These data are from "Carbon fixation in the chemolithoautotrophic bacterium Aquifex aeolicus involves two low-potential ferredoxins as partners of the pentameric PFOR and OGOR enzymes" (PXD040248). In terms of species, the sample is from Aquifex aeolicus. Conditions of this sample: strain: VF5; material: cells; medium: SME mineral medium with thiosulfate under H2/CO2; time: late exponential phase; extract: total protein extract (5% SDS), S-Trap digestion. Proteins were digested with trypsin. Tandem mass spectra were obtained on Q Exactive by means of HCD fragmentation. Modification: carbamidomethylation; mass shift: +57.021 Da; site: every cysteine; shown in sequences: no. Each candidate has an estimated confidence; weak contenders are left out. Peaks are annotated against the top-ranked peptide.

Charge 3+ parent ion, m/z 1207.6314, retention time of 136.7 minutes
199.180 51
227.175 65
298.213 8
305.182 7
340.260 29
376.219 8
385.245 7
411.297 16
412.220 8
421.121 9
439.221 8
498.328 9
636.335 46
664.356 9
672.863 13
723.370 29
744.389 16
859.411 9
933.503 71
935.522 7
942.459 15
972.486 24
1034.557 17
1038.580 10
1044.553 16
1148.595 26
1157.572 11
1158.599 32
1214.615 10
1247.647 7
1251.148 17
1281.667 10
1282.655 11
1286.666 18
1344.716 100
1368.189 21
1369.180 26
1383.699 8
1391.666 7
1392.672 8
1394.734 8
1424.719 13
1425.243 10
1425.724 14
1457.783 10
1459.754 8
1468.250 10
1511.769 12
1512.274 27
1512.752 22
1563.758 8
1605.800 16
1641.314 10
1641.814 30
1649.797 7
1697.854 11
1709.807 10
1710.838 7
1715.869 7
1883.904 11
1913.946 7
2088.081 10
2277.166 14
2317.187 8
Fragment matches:
a2 199.180
b2 227.175
int(ILA) 298.213
y3 305.182
b3 340.260
y4 376.219
int(ILAS) 385.245
b4 411.297
int(PVNT) 412.220
b5 498.328
y6 636.335
y13-NH3²⁺ 664.356
y13²⁺ 672.863
y7 723.370
int(PFKEEL) 744.389
y9 933.503
y10 1034.557
y19²⁺ 1044.553
y11 1148.595
y21²⁺ 1158.599
y12 1247.647
y23²⁺ 1251.148
y24²⁺ 1286.666
y13 1344.716
y25²⁺ 1368.189
y26²⁺ 1424.719
y14 1457.783
y27-NH3²⁺ 1459.754
y27²⁺ 1468.250
y28²⁺ 1511.769
y28²⁺ M+1 1512.274
y30²⁺ 1605.800
y31²⁺ 1641.314
y31²⁺ M+1 1641.814
y32²⁺ 1697.854
y16 1715.869
y19 2088.081
b21 2277.166
Putative peptide: LILASTSSLYAGQPMPFKEELPVNTPISPYAASK - 99%
Mods: none
Chemical formula: C166H262N38O50S
Share of listed intensity explained: 74%
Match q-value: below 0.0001